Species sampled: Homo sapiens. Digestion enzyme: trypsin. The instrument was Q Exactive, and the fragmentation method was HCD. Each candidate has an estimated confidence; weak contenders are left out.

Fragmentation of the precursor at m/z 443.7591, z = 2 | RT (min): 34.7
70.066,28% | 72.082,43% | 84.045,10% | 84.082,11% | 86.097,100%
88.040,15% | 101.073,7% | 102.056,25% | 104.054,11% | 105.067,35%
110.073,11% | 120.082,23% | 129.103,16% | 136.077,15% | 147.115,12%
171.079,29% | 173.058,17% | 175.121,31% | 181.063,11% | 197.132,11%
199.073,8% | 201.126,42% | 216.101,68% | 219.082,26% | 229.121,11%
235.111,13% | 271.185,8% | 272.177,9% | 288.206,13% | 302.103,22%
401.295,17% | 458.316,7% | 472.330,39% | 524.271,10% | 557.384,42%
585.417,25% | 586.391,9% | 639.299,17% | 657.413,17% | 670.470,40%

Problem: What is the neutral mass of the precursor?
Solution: Multiplying (m/z − 1.00728) by 2 gives a neutral mass of 885.504 Da.

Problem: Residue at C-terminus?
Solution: That is arginine (R).

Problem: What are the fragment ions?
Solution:
175.12	y(1)
288.21	y(2)
401.30	y(3)
472.33	y(4)
585.42	y(5)
302.10	b(3)
102.06	a(1)
84.05	imm(E-H2O)
86.10	imm(L/I)
88.04	imm(D)

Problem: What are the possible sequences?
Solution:
1. EDGIALLR - good
2. DIEQIIR - speculative

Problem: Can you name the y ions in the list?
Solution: y1, y2, y3, y4 and y5.

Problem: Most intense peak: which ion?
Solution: The peak at m/z 86.097 belongs to imm(L/I), i.e. the immonium ion of leucine or isoleucine.

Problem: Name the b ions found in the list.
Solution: b3.

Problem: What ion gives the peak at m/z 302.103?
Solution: You are looking at b(3) at m/z 302.103, which corresponds to the first 3 residues (EDG), charge 1+.